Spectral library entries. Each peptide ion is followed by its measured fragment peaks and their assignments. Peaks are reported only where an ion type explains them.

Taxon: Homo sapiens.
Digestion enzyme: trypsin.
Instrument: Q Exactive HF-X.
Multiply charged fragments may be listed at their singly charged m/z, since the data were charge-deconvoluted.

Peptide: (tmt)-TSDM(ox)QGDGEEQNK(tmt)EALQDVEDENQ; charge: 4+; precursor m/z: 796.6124
101.071 34% immonium Q
102.055 30% immonium E
147.077 48% y1+
230.171 84% whole tag
243.110 7% y2-H2O+
244.094 57% y2-NH3+
261.120 30% y2+
331.219 11% b1+
341.110 9% internal DEN-H2O
343.162 9% internal QDV
344.147 10% internal DVE
357.178 16% internal LQD
359.120 8% internal DEN
418.251 10% b2+
533.279 100% b3+
558.346 10% internal K(tmt)EA
601.352 10% internal NK(tmt)E
616.316 18% b4-CH4SO+
662.304 8% b4-H2O+
672.391 8% internal NK(tmt)EA
680.314 68% b4+
744.375 22% b5-CH4SO+
801.398 11% b6-CH4SO+
808.374 28% b5+
865.395 25% b6+
916.422 21% b7-CH4SO+
963.396 7% b7-NH3+
980.418 18% b7+
1037.443 13% b8+
1102.489 9% b9-CH4SO+
1166.488 9% b9+
2023.932 15% b14+
2030.973 16% b15-CH4SO+
2094.974 13% b15+
2144.056 7% b16-CH4SO+
Estimated confidence: almost certain, 99%

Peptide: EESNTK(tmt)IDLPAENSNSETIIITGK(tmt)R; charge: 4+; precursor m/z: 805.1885
102.055 19% a1+
141.103 33% internal PA-CO
169.098 42% internal PA
175.120 25% y1+
183.150 6% internal LP-CO
199.072 6% internal ES-H2O
201.088 6% internal AE
201.124 11% internal ID-CO
202.083 18% internal SN
211.145 6% internal LP
216.099 6% internal NT
217.083 5% internal ES
226.083 5% internal EN-H2O
229.119 10% internal ID
230.171 100% whole tag
231.098 21% a2+
241.083 19% b2-H2O+
244.094 5% internal EN
259.093 16% b2+
282.182 5% internal LPA
298.141 28% internal PAE
328.114 8% b3-H2O+
412.184 10% internal PAEN
543.206 5% b5-H2O+
586.378 22% internal K(tmt)ID
589.401 8% y3+
630.397 7% y9++
660.391 8% internal SNTK(tmt)
687.426 12% internal TK(tmt)ID
690.449 21% y4+
786.507 8% y5-NH3+
803.533 21% y5+
899.590 7% y6-NH3+
900.468 9% b6-H2O+
916.618 22% y6+
918.477 9% b6+
1029.702 15% y7+
1128.577 20% b8-H2O+
1130.750 29% y8+
1146.588 43% b8+
1231.678 5% a9+
1241.664 5% b9-H2O+
1259.671 15% b9+
1259.789 6% y9+
1346.827 36% y10+
1443.847 6% y11-NH3+
1460.868 27% y11+
1547.900 43% y12+
1644.922 14% y13-NH3+
1661.945 49% y13+
1845.005 10% y15-NH3+
1862.025 36% y15+
1942.057 33% y16-NH3+
Estimated confidence: almost certain, 99%